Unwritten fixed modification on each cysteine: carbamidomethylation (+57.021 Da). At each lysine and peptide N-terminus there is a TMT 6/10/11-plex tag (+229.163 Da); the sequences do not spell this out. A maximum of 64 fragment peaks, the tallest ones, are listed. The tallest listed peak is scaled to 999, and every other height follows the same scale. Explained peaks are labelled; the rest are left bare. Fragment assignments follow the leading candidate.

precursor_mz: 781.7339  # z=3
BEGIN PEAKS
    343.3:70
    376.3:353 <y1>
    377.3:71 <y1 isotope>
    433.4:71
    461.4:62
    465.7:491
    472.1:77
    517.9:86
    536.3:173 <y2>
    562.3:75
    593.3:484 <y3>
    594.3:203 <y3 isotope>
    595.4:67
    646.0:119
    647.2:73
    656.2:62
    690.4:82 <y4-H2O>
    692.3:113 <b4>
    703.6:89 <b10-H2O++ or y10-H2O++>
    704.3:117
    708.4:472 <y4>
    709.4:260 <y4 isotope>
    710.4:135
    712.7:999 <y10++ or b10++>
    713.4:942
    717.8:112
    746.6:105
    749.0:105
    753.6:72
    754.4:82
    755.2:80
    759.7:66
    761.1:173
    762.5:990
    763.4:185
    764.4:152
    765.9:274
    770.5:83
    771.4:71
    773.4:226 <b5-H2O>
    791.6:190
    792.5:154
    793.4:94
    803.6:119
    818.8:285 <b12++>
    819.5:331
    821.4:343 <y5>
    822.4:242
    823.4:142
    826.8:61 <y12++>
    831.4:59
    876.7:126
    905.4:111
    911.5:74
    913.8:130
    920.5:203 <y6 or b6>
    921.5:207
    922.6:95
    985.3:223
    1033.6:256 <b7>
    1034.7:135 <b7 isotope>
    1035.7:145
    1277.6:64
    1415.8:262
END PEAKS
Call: MVTMVEIDQM[Oxidation]VIDGCK
Estimated probability: 75%
Alternative assignments: M[Oxidation]VTMVEIDQMVIDGCK [15%]; MVTM[Oxidation]VEIDQMVIDGCK [5%]
Species: Homo sapiens

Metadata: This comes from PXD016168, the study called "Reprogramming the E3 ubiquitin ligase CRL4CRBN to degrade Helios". The sample under study is from Homo sapiens. Sample details: run type: fraction series; strain: Jurkat; material: cells; health: T-cell acute lymphoblastic leukemia cell line; time: 4 hours; tmt channels: vehicle (DMSO) x3, ALV1 1 µM, ALV2 1 µM; fraction: 3. Peptides were produced with trypsin as the protease. Instrument and fragmentation method: Orbitrap Fusion Lumos, CID. Fragment tolerance: 0.5 m/z.